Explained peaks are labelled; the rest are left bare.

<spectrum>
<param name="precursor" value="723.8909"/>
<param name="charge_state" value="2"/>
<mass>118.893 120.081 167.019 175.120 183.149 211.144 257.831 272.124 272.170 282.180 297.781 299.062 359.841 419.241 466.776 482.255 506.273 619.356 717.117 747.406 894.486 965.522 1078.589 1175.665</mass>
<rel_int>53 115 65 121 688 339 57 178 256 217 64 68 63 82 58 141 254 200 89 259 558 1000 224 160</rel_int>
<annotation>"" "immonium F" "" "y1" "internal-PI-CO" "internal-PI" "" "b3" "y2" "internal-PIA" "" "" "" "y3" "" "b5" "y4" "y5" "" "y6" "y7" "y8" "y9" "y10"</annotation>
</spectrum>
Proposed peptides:
  VGDPIAFQLSFPR, 0.99
Chemical formula: C68H103N17O18; Calculated monoisotopic mass: 1445.7667 Da; Explained intensity: 90%; Cleavages seen: 10 of 12; Protein's organism: Brachypodium distachyon

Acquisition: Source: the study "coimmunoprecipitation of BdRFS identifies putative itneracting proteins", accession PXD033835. The sample material stems from Brachypodium distachyon. The sample: material: leaf; health: healthy; extract: co-immunoprecipitation eluate, in-gel trypsin digest. Peptides were produced with trypsin as the protease. Data were collected on Q Exactive HF. Charge deconvolution was applied to those fragments whose charge was readable.